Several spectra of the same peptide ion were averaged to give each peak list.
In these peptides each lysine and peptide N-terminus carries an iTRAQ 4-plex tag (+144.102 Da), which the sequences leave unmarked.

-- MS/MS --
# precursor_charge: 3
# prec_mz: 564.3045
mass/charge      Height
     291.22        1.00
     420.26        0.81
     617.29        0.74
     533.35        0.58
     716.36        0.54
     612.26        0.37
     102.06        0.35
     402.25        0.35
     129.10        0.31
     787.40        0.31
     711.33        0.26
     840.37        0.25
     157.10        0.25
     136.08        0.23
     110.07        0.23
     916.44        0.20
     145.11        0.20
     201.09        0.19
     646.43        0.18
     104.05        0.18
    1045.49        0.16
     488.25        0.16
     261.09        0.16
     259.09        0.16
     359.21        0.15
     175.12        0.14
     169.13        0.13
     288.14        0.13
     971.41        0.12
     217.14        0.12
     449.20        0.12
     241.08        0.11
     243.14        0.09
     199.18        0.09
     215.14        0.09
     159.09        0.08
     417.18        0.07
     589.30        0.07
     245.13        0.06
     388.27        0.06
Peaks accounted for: [(291.22, "y_1"), (420.26, "y_2"), (533.35, "y_3"), (646.43, "y_4"), (359.21, "b_2"), (488.25, "b_3"), (617.29, "b_4"), (716.36, "b_5"), (787.40, "b_6"), (916.44, "b_7"), (1045.49, "b_8"), (402.25, "y_2-H2O"), (589.30, "a_4"), (201.09, "internal AE"), (215.14, "internal EL-CO"), (241.08, "internal EE-H2O"), (243.14, "internal EL"), (259.09, "internal EE"), (102.06, "E immonium"), (145.11, "intact tag")]
Peptide matches:
  VDEEVAEELIEK, probability 0.99
PTMs: only the fixed ones
Chemical formula: C68[13C]6H123N15[15N]2O27
Calculated mass: 1689.8916 Da
Order not shown by the fragments: V1-D2

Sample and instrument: Organism(s): Plasmodium falciparum. Fragmentation mode: HCD.